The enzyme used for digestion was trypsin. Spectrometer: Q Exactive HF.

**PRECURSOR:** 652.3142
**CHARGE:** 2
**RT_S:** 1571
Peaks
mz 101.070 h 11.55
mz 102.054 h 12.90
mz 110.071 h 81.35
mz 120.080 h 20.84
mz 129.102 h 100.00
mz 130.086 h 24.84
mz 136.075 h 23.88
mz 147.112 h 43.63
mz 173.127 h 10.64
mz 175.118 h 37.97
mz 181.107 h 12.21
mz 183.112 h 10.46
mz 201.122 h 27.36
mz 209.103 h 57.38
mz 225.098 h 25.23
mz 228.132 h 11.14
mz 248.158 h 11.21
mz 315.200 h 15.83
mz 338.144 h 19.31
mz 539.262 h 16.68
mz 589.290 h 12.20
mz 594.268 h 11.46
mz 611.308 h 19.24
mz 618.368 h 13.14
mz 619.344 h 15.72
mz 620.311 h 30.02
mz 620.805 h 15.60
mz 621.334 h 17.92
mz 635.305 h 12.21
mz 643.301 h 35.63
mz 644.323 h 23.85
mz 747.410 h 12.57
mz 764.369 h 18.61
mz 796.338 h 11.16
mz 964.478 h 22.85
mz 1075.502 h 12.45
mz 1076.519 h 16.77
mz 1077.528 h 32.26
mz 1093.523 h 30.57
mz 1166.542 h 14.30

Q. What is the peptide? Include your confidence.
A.
1. HSEELAEIM(ox)TK, probability 99%

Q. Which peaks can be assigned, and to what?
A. 102.054 is E immonium; 110.071 is H immonium; 129.102 is y(1)-H2O+; 130.086 is y(1)-NH3+; 147.112 is y(1)+; 225.098 is b(2)+; 248.158 is y(2)+; 620.311 is precursor-CH4SO++; 643.301 is precursor-H2O++; 796.338 is b(7)+; 1166.542 is y(10)+

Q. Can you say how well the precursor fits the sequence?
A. m/z calculated: 652.3136. Resulting error: +1.0 ppm.

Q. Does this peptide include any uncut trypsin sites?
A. It has none.

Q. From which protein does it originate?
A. Aldehyde dehydrogenase domain-containing protein (100117954, A0A7M7TBB3), residues 103 to 113.